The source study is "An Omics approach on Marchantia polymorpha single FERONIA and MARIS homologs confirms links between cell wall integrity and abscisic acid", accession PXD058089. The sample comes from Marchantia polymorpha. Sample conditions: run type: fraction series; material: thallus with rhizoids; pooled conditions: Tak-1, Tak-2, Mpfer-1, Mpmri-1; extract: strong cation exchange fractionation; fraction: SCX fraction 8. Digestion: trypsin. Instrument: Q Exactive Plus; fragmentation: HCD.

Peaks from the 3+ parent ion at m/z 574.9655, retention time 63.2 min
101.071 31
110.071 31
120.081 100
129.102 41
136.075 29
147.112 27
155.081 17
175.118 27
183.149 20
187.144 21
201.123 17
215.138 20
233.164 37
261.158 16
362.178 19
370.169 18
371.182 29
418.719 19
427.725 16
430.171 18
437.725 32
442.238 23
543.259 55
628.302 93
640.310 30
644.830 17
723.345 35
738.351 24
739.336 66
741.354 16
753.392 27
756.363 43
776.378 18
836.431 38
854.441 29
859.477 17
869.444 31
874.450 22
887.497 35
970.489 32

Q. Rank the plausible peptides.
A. IPSGMGPITLQGEGHTK (prob. 0.98)

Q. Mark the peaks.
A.
628.302  y(6)
739.336  y(7)-17
543.259  b(6)
756.363  y(7)
129.102  y(1)-18
836.431  b(9)-18
970.489  y(9)
869.444  y(8)
110.071  immonium H
101.071  immonium Q
640.310  b(7)
854.441  b(9)
753.392  b(8)
147.112  y(1)
738.351  y(7)-18
442.238  y(4)
187.144  int IT-28
183.149  a(2)
215.138  int IT
430.171  int PSGMG
370.169  y(7)-17^2+
155.081  int GP

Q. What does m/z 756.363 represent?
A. The peak at m/z 756.363 is the ion y(7), which here means the last 7 residues (QGEGHTK), charge 1+.

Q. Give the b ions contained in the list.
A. b6, b7, b8 and b9.

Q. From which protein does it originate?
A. Pectinesterase (AXG93_812s1110, A0A176W094), residues 125 to 141.